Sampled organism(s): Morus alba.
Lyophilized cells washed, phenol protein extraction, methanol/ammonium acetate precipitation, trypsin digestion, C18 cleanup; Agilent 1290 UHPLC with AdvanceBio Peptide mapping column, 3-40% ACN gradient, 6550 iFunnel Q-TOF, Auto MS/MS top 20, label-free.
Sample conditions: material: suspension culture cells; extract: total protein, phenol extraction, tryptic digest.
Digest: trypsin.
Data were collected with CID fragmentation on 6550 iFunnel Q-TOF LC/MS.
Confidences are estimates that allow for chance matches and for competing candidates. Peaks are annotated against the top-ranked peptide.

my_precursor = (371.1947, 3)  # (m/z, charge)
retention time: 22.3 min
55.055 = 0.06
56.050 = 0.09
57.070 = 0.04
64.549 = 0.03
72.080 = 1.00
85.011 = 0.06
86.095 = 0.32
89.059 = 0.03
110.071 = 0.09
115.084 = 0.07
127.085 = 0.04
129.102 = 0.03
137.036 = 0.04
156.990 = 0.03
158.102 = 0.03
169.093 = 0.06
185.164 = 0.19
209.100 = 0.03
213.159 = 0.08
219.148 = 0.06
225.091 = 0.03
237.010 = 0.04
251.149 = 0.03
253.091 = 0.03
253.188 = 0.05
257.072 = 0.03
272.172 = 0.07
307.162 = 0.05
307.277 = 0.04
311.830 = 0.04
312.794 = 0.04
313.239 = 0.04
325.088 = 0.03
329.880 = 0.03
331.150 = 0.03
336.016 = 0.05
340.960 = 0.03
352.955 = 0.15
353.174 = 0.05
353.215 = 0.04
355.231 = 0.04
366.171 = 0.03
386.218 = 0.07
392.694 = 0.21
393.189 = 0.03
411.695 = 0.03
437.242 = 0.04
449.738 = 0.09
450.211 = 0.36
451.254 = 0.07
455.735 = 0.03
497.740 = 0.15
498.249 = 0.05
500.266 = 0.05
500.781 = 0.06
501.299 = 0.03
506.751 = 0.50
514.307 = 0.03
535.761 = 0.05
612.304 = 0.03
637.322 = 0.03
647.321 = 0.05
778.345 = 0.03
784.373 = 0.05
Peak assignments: 272.17 y2, 386.22 y3, 500.27 y4, 647.32 y5, 784.37 y6, 392.69 y6++, 450.21 y7++, 506.75 y8++, 213.16 b2, 612.30 b5, 497.74 y8-H2O++, 411.70 b7-H2O++, 185.16 a2, 253.09 internal DH, 72.08 imm V, 86.10 imm L/I, 110.07 imm H
Possible sequences:
1) VIDHFNNPR, probability 0.99
Mods: none
Molecular formula: C49H74N16O14
Calculated mass: 1110.5570 Da
Mass error: +4.7 ppm
Explained intensity: 61%
Bond coverage: 7 of 8
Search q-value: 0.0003
Precursor neutral mass: 1110.562 Da